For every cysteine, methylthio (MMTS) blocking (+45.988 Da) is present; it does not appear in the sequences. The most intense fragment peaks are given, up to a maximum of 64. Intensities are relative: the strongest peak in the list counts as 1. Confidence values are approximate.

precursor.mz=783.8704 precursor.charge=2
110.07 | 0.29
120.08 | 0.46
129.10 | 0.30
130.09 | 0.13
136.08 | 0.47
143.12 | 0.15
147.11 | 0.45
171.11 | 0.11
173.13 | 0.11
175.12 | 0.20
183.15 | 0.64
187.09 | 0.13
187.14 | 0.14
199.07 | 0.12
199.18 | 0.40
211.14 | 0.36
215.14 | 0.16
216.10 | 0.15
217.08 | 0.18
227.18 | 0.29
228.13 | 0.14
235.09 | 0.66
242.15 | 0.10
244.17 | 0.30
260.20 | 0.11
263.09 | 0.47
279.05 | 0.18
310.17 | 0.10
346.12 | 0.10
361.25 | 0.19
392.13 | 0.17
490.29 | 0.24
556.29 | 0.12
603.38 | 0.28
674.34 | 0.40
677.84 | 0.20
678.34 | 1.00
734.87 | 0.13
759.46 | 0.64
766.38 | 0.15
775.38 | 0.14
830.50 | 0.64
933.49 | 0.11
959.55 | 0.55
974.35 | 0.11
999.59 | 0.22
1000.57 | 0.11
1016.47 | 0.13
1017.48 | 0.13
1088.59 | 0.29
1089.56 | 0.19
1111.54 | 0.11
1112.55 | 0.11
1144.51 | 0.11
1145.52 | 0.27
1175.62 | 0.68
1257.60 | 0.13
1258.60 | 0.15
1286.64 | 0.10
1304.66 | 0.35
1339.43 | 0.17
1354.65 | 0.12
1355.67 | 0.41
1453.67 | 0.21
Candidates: {"LCESEEAGVIETIK": "very strong, 99%"}
Precursor mass error: -3.5 ppm
Bond coverage: 12 of 13
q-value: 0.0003
Precursor neutral mass: 1565.726 Da
Fragment ions:
mz,ion
129.10,y_1-H2O
130.09,y_1-NH3
147.11,y_1
228.13,int AGV
235.09,a_2
260.20,y_2
263.09,b_2
346.12,int ESE
361.25,y_3
392.13,b_3
490.29,y_4
603.38,y_5
759.46,y_7
830.50,y_8
959.55,y_9
1088.59,y_10
1175.62,y_11
1286.64,y_12-H2O
1304.66,y_12
1453.67,y_13

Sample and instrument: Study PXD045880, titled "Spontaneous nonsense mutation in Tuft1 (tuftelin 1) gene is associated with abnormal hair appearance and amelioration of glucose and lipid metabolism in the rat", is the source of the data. The sample comes from Rattus norvegicus. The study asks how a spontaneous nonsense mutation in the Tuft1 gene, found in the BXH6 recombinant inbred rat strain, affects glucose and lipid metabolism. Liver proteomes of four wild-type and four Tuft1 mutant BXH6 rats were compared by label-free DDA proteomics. Sample conditions: strain: BXH6 recombinant inbred; material: liver; genotype: Tuft1 nonsense mutant. Protease: trypsin. Mass spectrometer Orbitrap Exploris 480, fragmentation HCD.